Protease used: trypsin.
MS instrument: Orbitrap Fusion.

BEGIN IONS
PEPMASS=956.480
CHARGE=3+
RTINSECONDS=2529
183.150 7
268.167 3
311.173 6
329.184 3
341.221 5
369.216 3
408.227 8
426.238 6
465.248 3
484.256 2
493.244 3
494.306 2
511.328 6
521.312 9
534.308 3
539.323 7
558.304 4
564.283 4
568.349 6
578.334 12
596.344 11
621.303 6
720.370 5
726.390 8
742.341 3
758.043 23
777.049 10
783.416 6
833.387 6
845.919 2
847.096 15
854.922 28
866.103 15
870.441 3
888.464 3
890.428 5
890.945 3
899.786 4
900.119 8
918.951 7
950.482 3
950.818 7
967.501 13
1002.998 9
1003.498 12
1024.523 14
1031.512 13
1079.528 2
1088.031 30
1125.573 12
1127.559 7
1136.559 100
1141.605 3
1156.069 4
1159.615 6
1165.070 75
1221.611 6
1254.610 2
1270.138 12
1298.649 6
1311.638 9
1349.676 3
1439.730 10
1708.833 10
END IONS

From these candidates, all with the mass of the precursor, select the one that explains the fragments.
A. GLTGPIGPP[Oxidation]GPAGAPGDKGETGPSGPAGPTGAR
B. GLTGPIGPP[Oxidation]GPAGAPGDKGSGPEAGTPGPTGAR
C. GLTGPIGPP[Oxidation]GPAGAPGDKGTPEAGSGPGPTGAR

Which one? A, GLTGPIGPP[Oxidation]GPAGAPGDKGETGPSGPAGPTGAR. Per candidate, the matched b and y ions number 28 for A, 22 for B and 22 for C.

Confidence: good
Interpreted peaks: 1136.559 = y_26^2+; 1165.070 = y_27^2+; 1088.031 = y_25^2+; 854.922 = y_19^2+; 866.103 = y_30^3+; 1024.523 = y_12; 1031.512 = y_24^2+; 967.501 = y_11; 1003.498 = y_23^2+ M+1; 1270.138 = y_29^2+; 578.334 = b_7-H2O; 1125.573 = y_13; 596.344 = b_7; 1439.730 = y_16; 1708.833 = y_19; 1002.998 = y_23^2+; 521.312 = b_6-H2O; 1311.638 = y_15; 726.390 = y_8; 408.227 = b_5-H2O; 900.119 = y_31^3+ M+1; 539.323 = b_6; 1127.559 = y_26-H2O^2+; 918.951 = y_21^2+; 950.818 = precursor-NH3^3+; 1298.649 = y_30^2+; 311.173 = b_4-H2O; 568.349 = a_7; 1159.615 = b_14; 783.416 = y_9; 511.328 = a_6; 426.238 = b_5; 1221.611 = y_28^2+; 720.370 = y_16^2+; 899.786 = y_31^3+; 1156.069 = y_27-H2O^2+; 558.304 = y_6; 950.482 = precursor-H2O^3+; 268.167 = int(GPI); 329.184 = b_4; 369.216 = int(LTGP); 870.441 = y_10; 493.244 = int(PP[Oxidation]GPAG); 1141.605 = b_14-H2O; 1079.528 = y_25-NH3^2+; 484.256 = y_11^2+; 845.919 = y_19-H2O^2+; 1254.610 = y_14